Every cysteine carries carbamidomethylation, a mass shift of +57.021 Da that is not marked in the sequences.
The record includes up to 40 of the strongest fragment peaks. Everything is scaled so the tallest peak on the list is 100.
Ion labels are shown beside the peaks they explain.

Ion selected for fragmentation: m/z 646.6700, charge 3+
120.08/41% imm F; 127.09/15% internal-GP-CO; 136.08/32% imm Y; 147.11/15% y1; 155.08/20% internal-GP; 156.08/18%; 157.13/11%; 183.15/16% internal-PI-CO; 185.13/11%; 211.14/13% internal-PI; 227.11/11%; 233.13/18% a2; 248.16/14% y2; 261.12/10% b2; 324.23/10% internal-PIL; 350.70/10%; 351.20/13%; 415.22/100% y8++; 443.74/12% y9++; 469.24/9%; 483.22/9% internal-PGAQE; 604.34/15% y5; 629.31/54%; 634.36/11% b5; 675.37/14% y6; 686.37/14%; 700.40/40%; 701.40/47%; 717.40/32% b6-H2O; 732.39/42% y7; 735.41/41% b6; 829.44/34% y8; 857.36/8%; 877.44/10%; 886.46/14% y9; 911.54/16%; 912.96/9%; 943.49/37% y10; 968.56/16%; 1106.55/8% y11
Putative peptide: YPILFTPYGGPGAQEVTK
Chance of being right: 99%
Molecular formula: C92H136N20O26
Intensity explained: 66%
Bond coverage: 12 of 17
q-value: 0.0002
From protein: Dipeptidyl peptidase 4 (dpp4, Q2UH35)
Protein's organism: Aspergillus oryzae

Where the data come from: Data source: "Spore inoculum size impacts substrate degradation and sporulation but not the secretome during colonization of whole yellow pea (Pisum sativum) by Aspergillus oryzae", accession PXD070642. The study covers Lathyrus oleraceus and Aspergillus oryzae RIB40. Experimental condition: material: aqueous extract of colonized pea; time: 7 days; medium: whole yellow pea (solid-state fermentation). Proteins were subjected to digestion with trypsin. The measurements were made on Orbitrap Exploris 480.